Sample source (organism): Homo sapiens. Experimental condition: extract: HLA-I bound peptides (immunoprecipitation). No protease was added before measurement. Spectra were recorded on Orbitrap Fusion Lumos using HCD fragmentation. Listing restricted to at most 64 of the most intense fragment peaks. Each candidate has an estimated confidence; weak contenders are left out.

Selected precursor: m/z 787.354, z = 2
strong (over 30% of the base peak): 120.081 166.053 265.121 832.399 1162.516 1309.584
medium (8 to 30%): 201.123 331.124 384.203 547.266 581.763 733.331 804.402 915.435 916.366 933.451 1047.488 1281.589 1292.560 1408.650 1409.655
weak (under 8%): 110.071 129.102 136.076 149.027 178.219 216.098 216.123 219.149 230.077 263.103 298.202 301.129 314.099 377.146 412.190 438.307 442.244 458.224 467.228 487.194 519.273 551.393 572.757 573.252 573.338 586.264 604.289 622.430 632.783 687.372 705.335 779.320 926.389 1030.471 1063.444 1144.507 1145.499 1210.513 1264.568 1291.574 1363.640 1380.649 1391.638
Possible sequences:
  FVHYGEVTNDFVM(ox) | 99%
Share of listed intensity explained: 88%; Bonds covered: 10 of 12; Neutral mass: 1572.693 Da; Order not fixed by the main ion series: F1-H3
Peaks accounted for:
- imm(H), 110.071
- imm(F), 120.081
- imm(Y), 136.076
- y1, 166.053
- y2-CH4SO, 201.123
- TN internal, 216.098
- a2, 219.149
- ND internal, 230.077
- DF internal, 263.103
- y2, 265.121
- HY internal, 301.129
- TND internal, 331.124
- NDF internal, 377.146
- b3, 384.203
- y3, 412.190
- b8-H2O^2+, 458.224
- b8^2+, 467.228
- HYGE internal, 487.194
- a4, 519.273
- b4, 547.266
- b10-H2O^2+, 572.757
- b10-NH3^2+, 573.252
- b10^2+, 581.763
- b5, 604.289
- a6, 705.335
- b6, 733.331
- a7, 804.402
- b7, 832.399
- b8-H2O, 915.435
- b8, 933.451
- b9-NH3, 1030.471
- b9, 1047.488
- b10-H2O, 1144.507
- b10-NH3, 1145.499
- b10, 1162.516
- a11, 1281.589
- b11-H2O, 1291.574
- b11-NH3, 1292.560
- b11, 1309.584
- a12, 1380.649
- b12-NH3, 1391.638
- b12, 1408.650
- b12 isotope, 1409.655